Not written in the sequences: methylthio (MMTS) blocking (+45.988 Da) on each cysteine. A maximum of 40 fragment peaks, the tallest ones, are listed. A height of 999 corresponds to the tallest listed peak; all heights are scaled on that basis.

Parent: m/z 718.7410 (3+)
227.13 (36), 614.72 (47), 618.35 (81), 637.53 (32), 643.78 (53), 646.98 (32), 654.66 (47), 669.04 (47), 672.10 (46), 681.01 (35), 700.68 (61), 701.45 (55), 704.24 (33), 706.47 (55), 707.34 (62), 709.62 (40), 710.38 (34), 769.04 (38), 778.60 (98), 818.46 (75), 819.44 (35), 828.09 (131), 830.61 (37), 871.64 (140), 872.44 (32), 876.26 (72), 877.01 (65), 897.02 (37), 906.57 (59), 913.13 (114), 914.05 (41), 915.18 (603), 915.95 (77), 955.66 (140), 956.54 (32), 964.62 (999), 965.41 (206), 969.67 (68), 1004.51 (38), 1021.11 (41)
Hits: {"LLVSSVDVLHSWTVPAFGVK": "fairly confident, 90%"}
Precursor error: +5.9 ppm; Intensity explained: 58%; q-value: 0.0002; Order taken from the database: D7-W12, T13-V14, P15-K20
What each peak is: 227.13 (b2); 618.35 (y6); 669.04 (b12++); 769.04 (b14++); 778.60 (y14++); 818.46 (y8); 819.44 (y8 isotope); 828.09 (y15++); 871.64 (y16++); 915.18 (y17++); 964.62 (y18++); 1021.11 (y19++)

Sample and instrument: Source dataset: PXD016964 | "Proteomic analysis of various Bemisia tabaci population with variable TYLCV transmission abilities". The sample was obtained from Bemisia tabaci. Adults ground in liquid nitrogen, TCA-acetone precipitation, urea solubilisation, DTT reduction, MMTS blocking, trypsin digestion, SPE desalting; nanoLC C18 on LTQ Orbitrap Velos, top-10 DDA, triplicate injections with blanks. The sample: material: whole adult insects; medium: cotton seedlings. Digestion: trypsin. Mass spectrometer used: LTQ Orbitrap Velos. Low-resolution MS/MS; allow 0.5 m/z on fragment masses.